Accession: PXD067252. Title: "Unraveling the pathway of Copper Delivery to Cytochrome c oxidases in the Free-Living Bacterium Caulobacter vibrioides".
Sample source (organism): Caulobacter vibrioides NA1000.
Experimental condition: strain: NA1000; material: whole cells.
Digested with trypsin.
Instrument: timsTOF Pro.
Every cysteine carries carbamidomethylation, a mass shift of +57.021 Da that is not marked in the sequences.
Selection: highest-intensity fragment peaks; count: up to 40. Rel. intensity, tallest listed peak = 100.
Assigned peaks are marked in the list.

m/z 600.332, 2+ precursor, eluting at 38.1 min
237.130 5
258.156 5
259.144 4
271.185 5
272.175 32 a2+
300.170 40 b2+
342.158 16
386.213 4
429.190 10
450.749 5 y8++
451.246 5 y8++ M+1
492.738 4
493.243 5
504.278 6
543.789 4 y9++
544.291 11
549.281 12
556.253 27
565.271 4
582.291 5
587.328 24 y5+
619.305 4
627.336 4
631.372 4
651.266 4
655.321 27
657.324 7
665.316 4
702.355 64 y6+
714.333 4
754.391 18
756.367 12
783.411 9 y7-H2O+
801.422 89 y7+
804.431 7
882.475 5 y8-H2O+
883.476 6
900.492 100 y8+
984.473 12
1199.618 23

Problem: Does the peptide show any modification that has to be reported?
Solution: No.

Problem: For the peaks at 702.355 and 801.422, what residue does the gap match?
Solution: Here the gap is 99.067, a match for valine (V) with its residue mass of 99.068.

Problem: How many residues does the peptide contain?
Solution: It contains 10 residues.

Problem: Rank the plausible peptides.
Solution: LWVVDGFHVK [99%]

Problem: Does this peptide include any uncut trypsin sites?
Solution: Missed sites: 0.

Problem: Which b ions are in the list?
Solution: b2.

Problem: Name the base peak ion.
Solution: mz=900.492; ion=y8+; description=the last 8 residues (VVDGFHVK), charge 1+

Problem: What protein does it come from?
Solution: tRNA modification GTPase MnmE (mnmE, B8GW34), residues 296 to 305.